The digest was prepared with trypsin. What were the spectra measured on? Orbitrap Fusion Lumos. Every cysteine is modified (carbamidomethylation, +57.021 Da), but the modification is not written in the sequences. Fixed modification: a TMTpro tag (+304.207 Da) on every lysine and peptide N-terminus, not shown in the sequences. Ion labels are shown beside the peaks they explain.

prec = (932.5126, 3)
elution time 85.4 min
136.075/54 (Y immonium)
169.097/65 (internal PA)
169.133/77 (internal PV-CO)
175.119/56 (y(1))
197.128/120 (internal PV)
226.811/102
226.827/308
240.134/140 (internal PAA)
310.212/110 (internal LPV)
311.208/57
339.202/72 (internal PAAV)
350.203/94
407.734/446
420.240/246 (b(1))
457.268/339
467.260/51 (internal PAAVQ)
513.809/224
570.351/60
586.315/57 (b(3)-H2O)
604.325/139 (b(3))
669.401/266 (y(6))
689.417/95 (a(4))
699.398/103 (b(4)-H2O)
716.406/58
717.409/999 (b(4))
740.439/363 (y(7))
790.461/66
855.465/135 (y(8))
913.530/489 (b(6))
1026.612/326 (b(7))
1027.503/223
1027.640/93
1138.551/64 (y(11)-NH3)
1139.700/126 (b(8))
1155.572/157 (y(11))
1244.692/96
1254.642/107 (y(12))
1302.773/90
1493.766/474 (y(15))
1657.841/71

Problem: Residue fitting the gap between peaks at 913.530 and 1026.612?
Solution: Gap 113.082: leucine or isoleucine (L/I), residue mass 113.084.

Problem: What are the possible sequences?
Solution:
* DPSLPVIIYPAAVQGDDAPGQIVR (very high, 99%)

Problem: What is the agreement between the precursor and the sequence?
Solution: That is an error of -1.1 ppm, since the calculated m/z is 932.5136.

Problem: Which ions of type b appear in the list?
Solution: b1, b3, b4, b6, b7 and b8.